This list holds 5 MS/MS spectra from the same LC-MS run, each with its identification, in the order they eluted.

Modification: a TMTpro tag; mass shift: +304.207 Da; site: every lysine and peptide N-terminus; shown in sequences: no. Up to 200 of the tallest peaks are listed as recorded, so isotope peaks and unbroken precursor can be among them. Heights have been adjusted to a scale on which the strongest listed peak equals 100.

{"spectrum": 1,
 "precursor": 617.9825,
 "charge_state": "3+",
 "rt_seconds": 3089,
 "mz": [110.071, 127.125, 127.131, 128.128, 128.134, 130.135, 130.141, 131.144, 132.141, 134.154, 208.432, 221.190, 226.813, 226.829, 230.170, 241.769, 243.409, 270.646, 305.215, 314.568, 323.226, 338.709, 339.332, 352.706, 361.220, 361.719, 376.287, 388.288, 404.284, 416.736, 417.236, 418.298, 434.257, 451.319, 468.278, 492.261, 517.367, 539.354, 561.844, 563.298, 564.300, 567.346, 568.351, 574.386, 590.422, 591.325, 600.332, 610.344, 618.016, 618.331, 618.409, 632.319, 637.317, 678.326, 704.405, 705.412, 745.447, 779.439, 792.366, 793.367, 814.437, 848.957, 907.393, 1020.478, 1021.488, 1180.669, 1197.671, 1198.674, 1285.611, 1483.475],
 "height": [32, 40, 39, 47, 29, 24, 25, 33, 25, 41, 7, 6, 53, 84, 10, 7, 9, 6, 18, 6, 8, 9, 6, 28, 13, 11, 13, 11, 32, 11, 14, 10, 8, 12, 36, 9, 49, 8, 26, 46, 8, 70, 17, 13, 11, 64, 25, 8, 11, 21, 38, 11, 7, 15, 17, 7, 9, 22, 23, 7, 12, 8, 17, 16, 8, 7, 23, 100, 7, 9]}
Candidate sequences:
1. YVHQLDNN(+0.98)ASVMR 99%
PTMs: deamidation on N8
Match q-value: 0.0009
Identified fragments: 567.346 -> b2; 128.128 -> reporter; 563.298 -> y5; 134.154 -> reporter; 127.125 -> reporter; 127.131 -> reporter; 468.278 -> b1; 131.144 -> reporter; 110.071 -> H immonium; 128.134 -> reporter; 352.706 -> b3(2+); 130.141 -> reporter; 132.141 -> reporter; 130.135 -> reporter; 792.366 -> y7; 305.215 -> intact tag; 568.351 -> b2 M+1; 704.405 -> b3; 907.393 -> y8; 1020.478 -> y9; 678.326 -> y6; 416.736 -> b4(2+); 492.261 -> y4; 1021.488 -> y9 M+1; 539.354 -> a2; 564.300 -> y5 M+1; 705.412 -> b3 M+1; 793.367 -> y7 M+1

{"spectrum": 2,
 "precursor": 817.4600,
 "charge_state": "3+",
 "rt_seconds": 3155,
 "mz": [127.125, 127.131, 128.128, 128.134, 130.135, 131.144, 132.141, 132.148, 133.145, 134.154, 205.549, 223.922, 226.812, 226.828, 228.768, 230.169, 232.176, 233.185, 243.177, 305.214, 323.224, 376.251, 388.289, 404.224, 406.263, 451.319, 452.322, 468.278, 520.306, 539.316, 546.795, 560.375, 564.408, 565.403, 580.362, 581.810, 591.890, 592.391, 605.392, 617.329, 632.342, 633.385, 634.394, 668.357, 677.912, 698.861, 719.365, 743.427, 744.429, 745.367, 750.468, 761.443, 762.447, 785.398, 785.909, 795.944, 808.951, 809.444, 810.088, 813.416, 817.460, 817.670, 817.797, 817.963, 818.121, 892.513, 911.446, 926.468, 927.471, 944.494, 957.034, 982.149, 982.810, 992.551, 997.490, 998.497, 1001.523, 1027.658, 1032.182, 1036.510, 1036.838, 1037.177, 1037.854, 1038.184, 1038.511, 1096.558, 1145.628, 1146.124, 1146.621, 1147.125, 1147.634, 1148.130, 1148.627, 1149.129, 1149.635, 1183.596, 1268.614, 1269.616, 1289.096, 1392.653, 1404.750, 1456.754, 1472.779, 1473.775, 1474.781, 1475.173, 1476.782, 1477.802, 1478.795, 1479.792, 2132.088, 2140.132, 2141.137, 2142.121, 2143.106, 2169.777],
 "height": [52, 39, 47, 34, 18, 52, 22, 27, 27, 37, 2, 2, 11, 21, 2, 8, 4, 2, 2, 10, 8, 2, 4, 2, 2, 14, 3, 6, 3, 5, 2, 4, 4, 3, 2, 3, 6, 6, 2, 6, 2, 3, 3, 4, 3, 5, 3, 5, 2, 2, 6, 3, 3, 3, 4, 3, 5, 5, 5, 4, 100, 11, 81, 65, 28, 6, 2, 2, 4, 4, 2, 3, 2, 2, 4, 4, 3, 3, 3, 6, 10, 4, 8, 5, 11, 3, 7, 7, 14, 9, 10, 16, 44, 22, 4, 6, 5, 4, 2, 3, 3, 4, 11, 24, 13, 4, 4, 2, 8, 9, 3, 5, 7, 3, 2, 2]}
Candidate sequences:
1. YAESGGQVGDKGELK 90%
PTMs: only the fixed ones
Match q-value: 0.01
Specificity: one end was not made by the enzyme
Identified fragments: 817.460 -> p(3+); 817.797 -> p(3+) M+1; 131.144 -> reporter; 127.125 -> reporter; 128.128 -> reporter; 127.131 -> reporter; 134.154 -> reporter; 128.134 -> reporter; 133.145 -> reporter; 132.148 -> reporter; 132.141 -> reporter; 130.135 -> reporter; 451.319 -> y1; 305.214 -> intact tag; 591.890 -> y5(2+); 468.278 -> b1; 750.468 -> y4; 592.391 -> y5(2+) M+1; 539.316 -> b2; 1268.614 -> b10; 564.408 -> y2; 997.490 -> b7; 668.357 -> b3; 1269.616 -> b10 M+1; 998.497 -> b7 M+1; 1096.558 -> b8; 677.912 -> y7(2+); 452.322 -> y1 M+1

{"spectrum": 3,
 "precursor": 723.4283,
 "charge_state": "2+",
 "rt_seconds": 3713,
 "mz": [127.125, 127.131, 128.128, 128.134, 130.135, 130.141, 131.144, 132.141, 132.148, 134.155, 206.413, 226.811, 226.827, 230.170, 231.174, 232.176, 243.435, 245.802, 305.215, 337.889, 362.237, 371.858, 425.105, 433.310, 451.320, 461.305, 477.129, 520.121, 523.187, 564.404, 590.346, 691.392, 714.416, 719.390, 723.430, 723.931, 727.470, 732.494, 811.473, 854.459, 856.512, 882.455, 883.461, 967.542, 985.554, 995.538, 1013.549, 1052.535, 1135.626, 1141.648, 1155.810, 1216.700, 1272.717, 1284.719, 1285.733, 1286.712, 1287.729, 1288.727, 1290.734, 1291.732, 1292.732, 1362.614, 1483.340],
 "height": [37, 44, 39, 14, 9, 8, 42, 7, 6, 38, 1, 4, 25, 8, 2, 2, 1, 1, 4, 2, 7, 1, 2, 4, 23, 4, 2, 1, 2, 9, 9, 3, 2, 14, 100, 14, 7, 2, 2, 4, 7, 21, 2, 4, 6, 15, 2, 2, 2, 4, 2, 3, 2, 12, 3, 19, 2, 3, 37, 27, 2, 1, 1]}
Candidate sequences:
1. GVEEYIK 99%
PTMs: only the fixed ones
Specificity: one end was not made by the enzyme
Identified fragments: 723.430 -> p(2+); 127.131 -> reporter; 131.144 -> reporter; 128.128 -> reporter; 134.155 -> reporter; 127.125 -> reporter; 451.320 -> y1; 882.455 -> b5; 995.538 -> b6; 719.390 -> b4; 723.931 -> p(2+) M+1; 128.134 -> reporter; 130.135 -> reporter; 564.404 -> y2; 590.346 -> b3; 130.141 -> reporter; 727.470 -> y3; 132.141 -> reporter; 362.237 -> b1; 856.512 -> y4; 985.554 -> y5; 132.148 -> reporter; 461.305 -> b2; 305.215 -> intact tag; 433.310 -> a2; 967.542 -> y5-H2O; 854.459 -> a5; 691.392 -> a4; 883.461 -> b5 M+1

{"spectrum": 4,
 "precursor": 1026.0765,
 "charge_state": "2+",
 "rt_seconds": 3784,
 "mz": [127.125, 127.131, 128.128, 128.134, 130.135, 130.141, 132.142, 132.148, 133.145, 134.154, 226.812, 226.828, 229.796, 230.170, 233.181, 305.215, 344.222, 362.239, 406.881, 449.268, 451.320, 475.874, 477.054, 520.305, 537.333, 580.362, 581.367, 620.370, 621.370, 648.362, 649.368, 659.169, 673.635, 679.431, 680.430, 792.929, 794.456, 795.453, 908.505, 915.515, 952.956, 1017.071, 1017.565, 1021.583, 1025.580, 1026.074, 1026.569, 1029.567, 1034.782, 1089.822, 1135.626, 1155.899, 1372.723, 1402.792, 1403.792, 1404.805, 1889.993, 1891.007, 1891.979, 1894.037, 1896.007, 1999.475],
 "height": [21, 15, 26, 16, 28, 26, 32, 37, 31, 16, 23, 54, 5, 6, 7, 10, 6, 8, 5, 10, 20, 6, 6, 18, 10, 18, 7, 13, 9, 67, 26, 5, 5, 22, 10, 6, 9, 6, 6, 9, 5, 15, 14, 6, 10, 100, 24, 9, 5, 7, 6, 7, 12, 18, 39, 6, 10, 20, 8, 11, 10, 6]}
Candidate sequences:
1. GSAQPGLNLNDVEK via the M+1 peak 99%
PTMs: only the fixed ones
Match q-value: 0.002
Protein match: Type I restriction-modification system, S subunit (hsdS, Q6MH62)
Location: 349-362
Protein's organism: Bdellovibrio bacteriovorus
Identified fragments: 1026.074 -> p(2+) M+1; 648.362 -> b4; 1403.792 -> y10 M+1; 132.148 -> reporter; 132.142 -> reporter; 133.145 -> reporter; 130.135 -> reporter; 128.128 -> reporter; 130.141 -> reporter; 649.368 -> b4 M+1; 1026.569 -> p(2+) M+2; 679.431 -> y3; 127.125 -> reporter; 451.320 -> y1; 520.305 -> b3; 580.362 -> y2; 1402.792 -> y10; 134.154 -> reporter; 128.134 -> reporter; 127.131 -> reporter; 1017.071 -> p-NH3(2+); 1017.565 -> p-NH3(2+) M+1; 620.370 -> a4; 449.268 -> b2; 1025.580 -> p(2+); 305.215 -> intact tag; 680.430 -> y3 M+1; 794.456 -> y4; 915.515 -> b7; 1029.567 -> b8; 621.370 -> a4 M+1; 362.239 -> b1; 581.367 -> y2 M+1; 908.505 -> y5; 1135.626 -> y7; 792.929 -> y12-NH3(2+); 1404.805 -> y10 M+2; 1021.583 -> y6; 795.453 -> y4 M+1

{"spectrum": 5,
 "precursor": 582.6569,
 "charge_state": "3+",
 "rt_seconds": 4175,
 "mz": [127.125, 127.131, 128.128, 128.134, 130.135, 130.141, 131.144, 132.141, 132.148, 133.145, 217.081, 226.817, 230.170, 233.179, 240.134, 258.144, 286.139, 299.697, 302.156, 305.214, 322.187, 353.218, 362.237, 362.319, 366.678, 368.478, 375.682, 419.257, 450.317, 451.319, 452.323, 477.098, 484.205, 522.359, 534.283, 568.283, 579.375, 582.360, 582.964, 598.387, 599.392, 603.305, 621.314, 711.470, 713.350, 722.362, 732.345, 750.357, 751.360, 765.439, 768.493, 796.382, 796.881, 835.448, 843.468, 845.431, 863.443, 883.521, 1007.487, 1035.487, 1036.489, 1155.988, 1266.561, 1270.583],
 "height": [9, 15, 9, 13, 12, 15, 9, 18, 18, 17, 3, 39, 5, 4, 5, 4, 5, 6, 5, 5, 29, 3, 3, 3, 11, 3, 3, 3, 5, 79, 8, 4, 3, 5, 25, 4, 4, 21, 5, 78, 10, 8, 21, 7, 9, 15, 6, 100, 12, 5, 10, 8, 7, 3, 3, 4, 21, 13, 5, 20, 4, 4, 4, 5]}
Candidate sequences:
1. GGDSELN(+0.98)GLFK 90%
PTMs: deamidation on N7
Protein match: Chaperone protein ClpB (clpB, Q6MIV0)
Location: 113-123
Protein's organism: Bdellovibrio bacteriovorus
Identified fragments: 750.357 -> b5; 451.319 -> y1; 598.387 -> y2; 534.283 -> b3; 863.443 -> b6; 621.314 -> b4; 1035.487 -> b8; 132.141 -> reporter; 132.148 -> reporter; 133.145 -> reporter; 722.362 -> a5; 130.141 -> reporter; 127.131 -> reporter; 883.521 -> y5; 128.134 -> reporter; 751.360 -> b5 M+1; 130.135 -> reporter; 599.392 -> y2 M+1; 768.493 -> y4; 127.125 -> reporter; 128.128 -> reporter; 131.144 -> reporter; 452.323 -> y1 M+1; 603.305 -> b4-H2O; 711.470 -> y3; 299.697 -> y2(2+); 732.345 -> b5-H2O; 1007.487 -> a8; 286.139 -> int. LN(+0.98)G; 305.214 -> intact tag; 1036.489 -> b8 M+1; 845.431 -> b6-H2O; 419.257 -> b2; 835.448 -> a6; 362.237 -> b1; 217.081 -> int. SE

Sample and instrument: Digestion of the proteins employed trypsin. Acquired on Orbitrap Fusion Lumos.